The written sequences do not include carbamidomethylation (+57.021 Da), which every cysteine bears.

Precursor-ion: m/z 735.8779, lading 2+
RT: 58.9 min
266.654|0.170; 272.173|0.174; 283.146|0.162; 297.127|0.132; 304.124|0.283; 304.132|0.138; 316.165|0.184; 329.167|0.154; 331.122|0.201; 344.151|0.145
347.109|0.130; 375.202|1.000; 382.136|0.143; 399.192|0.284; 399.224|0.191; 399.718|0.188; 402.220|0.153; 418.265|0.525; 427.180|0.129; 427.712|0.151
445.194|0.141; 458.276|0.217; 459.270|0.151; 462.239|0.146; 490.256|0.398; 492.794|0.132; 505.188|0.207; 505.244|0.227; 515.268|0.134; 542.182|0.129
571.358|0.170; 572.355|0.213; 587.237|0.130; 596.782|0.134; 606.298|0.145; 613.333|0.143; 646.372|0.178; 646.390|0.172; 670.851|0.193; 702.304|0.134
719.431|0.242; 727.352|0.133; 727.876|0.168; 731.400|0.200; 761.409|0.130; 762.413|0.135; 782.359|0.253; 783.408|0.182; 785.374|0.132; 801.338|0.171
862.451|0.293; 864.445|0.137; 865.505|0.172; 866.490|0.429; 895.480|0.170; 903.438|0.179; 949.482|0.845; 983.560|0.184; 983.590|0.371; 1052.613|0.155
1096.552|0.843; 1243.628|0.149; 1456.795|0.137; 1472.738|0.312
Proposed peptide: NLFFSTDIDSAIK
Probability: 99%
Backbone bonds with an ion: 7 of 12; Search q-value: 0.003
Ion assignments: 375.202: b3, 418.265: y4, 445.194: int. TDID, 505.244: b4-NH3, 646.372: y6, 761.409: y7, 862.451: y8, 949.482: y9, 1096.552: y10, 1243.628: y11

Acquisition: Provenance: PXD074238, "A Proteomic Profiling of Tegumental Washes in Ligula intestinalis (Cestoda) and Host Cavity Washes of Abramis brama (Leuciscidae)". Experimental condition: extract: PBS wash with protease inhibitors. Proteins were subjected to digestion with trypsin. Which instrument? timsTOF Pro.